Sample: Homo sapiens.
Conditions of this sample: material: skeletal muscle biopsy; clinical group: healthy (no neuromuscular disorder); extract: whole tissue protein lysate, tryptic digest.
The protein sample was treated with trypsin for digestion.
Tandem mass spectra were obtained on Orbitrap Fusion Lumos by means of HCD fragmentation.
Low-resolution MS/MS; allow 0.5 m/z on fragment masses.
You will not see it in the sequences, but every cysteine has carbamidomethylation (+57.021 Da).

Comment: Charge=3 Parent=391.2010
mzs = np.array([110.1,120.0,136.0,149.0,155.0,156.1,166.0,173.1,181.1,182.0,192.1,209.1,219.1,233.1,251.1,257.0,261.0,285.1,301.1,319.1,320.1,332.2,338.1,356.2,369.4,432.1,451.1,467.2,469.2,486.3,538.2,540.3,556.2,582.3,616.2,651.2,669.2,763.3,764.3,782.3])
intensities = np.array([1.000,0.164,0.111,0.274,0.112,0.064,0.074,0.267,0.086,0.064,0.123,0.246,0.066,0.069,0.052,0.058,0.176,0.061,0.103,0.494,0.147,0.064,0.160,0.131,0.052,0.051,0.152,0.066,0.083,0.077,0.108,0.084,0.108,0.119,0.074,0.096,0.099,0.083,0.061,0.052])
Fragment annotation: {"imm. H": 110.1, "imm. F": 120.0, "imm. Y": 136.0, "a2": 173.1, "y2-H2O or y7^3": 301.1, "y2": 319.1, "y3": 432.1, "y7^2": 451.1, "y8^2": 486.3, "b5-H2O": 538.2, "b5": 556.2, "y5": 616.2, "y6": 763.3}
Peptide call: AEAHFALIHY
Match probability: 0.99
Modifications: none
Mass error: -0.9 ppm
Bonds covered: 6 of 9
Protein match: Myosin-2 (MYH2, Q9UKX2)
Protein positions: 576-585
Protein's organism: Homo sapiens
Observed mass: 1170.581 Da
Order not shown by the fragments: A1-E2, A6-L7, H9-Y10